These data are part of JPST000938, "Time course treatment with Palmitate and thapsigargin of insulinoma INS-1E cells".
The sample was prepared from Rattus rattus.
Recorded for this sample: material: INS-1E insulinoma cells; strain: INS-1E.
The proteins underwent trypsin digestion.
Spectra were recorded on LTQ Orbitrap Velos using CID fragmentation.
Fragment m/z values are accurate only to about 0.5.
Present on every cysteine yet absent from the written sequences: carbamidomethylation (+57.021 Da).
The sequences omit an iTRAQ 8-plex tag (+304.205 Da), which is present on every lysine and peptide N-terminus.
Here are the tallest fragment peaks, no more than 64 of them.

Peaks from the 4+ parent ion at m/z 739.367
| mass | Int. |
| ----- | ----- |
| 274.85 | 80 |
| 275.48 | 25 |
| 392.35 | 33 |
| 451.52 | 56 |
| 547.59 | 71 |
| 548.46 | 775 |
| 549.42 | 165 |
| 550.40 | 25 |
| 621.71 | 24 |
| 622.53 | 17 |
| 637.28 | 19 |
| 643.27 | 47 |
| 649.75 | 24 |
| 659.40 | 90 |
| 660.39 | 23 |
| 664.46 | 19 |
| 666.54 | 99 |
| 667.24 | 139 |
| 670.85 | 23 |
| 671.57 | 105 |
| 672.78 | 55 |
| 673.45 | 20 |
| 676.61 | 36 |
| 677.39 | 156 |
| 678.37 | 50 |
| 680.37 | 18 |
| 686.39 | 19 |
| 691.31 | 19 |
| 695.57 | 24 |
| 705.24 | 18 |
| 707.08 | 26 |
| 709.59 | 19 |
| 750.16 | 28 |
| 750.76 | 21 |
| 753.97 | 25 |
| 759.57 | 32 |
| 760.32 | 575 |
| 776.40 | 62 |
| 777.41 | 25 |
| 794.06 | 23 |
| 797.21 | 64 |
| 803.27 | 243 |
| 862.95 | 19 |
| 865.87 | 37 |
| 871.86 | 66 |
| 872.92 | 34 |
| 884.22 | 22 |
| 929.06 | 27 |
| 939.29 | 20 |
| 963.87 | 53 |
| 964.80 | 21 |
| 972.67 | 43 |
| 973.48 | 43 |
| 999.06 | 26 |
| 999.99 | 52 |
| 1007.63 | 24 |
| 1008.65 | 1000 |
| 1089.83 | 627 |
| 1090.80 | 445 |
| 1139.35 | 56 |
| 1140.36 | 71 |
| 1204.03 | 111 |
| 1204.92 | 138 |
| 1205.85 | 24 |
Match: QETFDSETQESRDSAYVEPK, probability 0.90
Mods: only the fixed ones; Molecular formula: C112[13C]14H196N32[15N]2O47; Matched intensity: 53%
Assignments:
451.52	y1
548.46	y2
274.85	y2++
677.39	y3
776.40	y4
794.06	b11++
871.86	b12++
1008.65	b15++
1089.83	b16++
1204.03	b18++
659.40	y3-H2O
671.57	y15-H2O+++
549.42	y2 13C
678.37	y3 13C
777.41	y4 13C